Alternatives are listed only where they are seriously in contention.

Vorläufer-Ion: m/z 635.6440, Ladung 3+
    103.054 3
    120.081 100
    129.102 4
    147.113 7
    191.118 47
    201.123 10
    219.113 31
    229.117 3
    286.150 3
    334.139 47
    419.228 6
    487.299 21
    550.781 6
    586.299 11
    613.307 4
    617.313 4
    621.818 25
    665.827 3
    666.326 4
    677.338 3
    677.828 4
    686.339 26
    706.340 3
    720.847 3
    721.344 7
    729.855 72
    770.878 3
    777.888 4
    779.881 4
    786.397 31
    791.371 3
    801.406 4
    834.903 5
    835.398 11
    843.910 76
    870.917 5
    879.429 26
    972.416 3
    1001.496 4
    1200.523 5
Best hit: FADLSEAANRNNDALRQ, probability 99%
PTMs: none
Elemental formula: C78H125N27O29
Matched intensity: 91%
Backbone bonds with an ion: 9 of 16
Protein: Vimentin (VIM, P08670)
Protein positions: 295-311
Observed mass: 1903.910 Da
Stretches of unproven order: N9-D13, A14-Q17
Fragment ions:
120.08: immonium F
191.12: a2
201.12: internal-LS
219.11: b2
229.12: internal-DL
286.15: y2-NH3
334.14: b3
487.30: y4
550.78: y9^2+
586.30: y10^2+
613.31: y11-NH3^2+
621.82: y11^2+
677.34: y12-H2O^2+
677.83: y12-NH3^2+
686.34: y12^2+
720.85: y13-H2O^2+
721.34: y13-NH3^2+
729.86: y13^2+
777.89: y14-NH3^2+
786.40: y14^2+
834.90: y15-H2O^2+
835.40: y15-NH3^2+
843.91: y15^2+
870.92: b16-H2O^2+
879.43: y16^2+

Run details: The material is from Homo sapiens. Sample conditions: material: colorectal tissue, microdissected cells (FFPE); clinical group: adenoma. MS2 fragmentation method: HCD.